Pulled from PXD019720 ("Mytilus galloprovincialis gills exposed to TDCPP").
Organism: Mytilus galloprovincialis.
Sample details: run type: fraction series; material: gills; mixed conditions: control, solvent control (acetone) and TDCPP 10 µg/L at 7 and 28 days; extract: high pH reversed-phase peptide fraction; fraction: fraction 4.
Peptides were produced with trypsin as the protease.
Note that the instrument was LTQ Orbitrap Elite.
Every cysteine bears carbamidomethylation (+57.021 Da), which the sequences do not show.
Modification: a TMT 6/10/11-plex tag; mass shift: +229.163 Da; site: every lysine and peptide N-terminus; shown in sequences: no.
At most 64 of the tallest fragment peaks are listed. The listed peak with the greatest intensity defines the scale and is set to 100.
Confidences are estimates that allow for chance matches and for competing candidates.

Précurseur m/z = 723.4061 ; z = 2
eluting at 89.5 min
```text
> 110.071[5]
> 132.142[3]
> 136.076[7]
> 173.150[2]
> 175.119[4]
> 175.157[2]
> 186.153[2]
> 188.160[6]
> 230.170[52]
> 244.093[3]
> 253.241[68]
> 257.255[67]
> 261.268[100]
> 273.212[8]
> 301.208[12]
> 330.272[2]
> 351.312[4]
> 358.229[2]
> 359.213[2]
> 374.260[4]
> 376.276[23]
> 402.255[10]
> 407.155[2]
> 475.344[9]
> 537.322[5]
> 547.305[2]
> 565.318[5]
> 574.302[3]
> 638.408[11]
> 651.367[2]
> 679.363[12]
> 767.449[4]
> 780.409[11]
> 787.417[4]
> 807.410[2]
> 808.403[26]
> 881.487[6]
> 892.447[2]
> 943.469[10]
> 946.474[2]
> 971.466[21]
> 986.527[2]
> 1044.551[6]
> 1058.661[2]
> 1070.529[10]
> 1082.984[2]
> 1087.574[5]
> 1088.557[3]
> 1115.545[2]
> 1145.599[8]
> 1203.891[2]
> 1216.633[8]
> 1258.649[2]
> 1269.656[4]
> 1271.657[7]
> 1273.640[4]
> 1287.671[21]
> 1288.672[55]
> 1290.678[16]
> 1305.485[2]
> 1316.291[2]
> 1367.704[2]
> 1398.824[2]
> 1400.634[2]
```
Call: ATYNEYVK
Confidence: very high, 99%
Lower-ranked matches: none close
Chemical formula: C61[13C]8H106N12[15N]2O19 | Share of listed intensity explained: 39% | Bonds covered: 7 of 7 | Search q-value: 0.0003 | Source protein: Annexin (MGAL_10B023205, A0A8B6D3G0) | Protein positions: 295-302 | Observed mass: 1444.798 Da
Assigned peaks:
136.08 imm(Y)
230.17 cleaved tag
273.21 a1
301.21 b1
374.26 a2
376.28 y1
402.26 b2
407.16 YNE internal
475.34 y2
537.32 a3
547.31 b3-18
565.32 b3
638.41 y3
651.37 a4
679.36 b4
767.45 y4
780.41 a5
808.40 b5
881.49 y5
943.47 a6
971.47 b6
1044.55 y6
1070.53 b7
1145.60 y7